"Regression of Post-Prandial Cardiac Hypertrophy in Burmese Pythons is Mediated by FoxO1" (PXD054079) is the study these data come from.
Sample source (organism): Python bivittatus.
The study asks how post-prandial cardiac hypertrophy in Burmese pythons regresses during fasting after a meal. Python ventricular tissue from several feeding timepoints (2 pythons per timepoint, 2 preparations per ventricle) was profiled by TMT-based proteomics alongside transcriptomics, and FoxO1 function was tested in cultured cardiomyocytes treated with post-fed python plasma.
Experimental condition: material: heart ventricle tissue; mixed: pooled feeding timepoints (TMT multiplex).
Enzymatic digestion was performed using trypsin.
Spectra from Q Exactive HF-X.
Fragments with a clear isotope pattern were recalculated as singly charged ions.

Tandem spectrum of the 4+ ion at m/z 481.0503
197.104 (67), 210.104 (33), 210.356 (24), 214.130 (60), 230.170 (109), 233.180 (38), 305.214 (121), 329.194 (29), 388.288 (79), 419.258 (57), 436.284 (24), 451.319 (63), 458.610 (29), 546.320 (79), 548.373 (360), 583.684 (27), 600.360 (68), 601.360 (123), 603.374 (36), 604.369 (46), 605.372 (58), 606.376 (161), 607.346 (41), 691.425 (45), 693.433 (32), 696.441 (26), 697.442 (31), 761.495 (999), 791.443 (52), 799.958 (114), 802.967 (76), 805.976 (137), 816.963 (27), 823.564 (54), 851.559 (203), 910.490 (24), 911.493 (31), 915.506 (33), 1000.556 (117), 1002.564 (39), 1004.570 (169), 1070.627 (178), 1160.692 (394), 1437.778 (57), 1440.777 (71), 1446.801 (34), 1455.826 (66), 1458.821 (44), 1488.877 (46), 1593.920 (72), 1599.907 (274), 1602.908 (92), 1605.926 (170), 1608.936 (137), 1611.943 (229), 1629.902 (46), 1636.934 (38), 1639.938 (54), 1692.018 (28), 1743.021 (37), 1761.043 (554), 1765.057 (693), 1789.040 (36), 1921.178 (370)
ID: [TMTpro]-NK[TMTpro]PPDGRPK[TMTpro]
Estimated probability: 98%
Could also be: -
Mods: a TMTpro tag on the N-terminus, a TMTpro tag on K2 and a TMTpro tag on K9
Chemical formula: C67[13C]21H148N18[15N]6O22
Intensity explained: 38%
Backbone bonds with an ion: 5 of 8
From protein: NADH dehydrogenase [ubiquinone] flavoprotein 1, mitochondrial (NDUFV1, A0A9F2WE51)
Position in protein: 106-114
Protein's organism: Python bivittatus
Observed mass: 1920.172 Da
Cleavage: one end was not made by the enzyme
Peak assignments:
197.104 67 ?
210.104 33 ?
210.356 24 ?
214.130 60 ?
230.170 109 ?
233.180 38 ?
305.214 121 tag ion
329.194 29 ?
388.288 79 ?
419.258 57 b1+
436.284 24 ?
451.319 63 y1+
458.610 29 b7+++
546.320 79 ?
548.373 360 y2+
583.684 27 ?
600.360 68 b6-H2O++
601.360 123 ?
603.374 36 ?
604.369 46 ?
605.372 58 ?
606.376 161 ?
607.346 41 ?
691.425 45 ?
693.433 32 ?
696.441 26 ?
697.442 31 ?
761.495 999 y4+
791.443 52 ?
799.958 114 ?
802.967 76 ?
805.976 137 ?
816.963 27 ?
823.564 54 a2+
851.559 203 b2+
910.490 24 ?
911.493 31 ?
915.506 33 ?
1000.556 117 ?
1002.564 39 ?
1004.570 169 ?
1070.627 178 y7+
1160.692 394 b5+
1437.778 57 ?
1440.777 71 ?
1446.801 34 ?
1455.826 66 ?
1458.821 44 ?
1488.877 46 ?
1593.920 72 ?
1599.907 274 ?
1602.908 92 ?
1605.926 170 ?
1608.936 137 ?
1611.943 229 ?
1629.902 46 ?
1636.934 38 ?
1639.938 54 ?
1692.018 28 ?
1743.021 37 ?
1761.043 554 ?
1765.057 693 ?
1789.040 36 ?
1921.178 370 prec+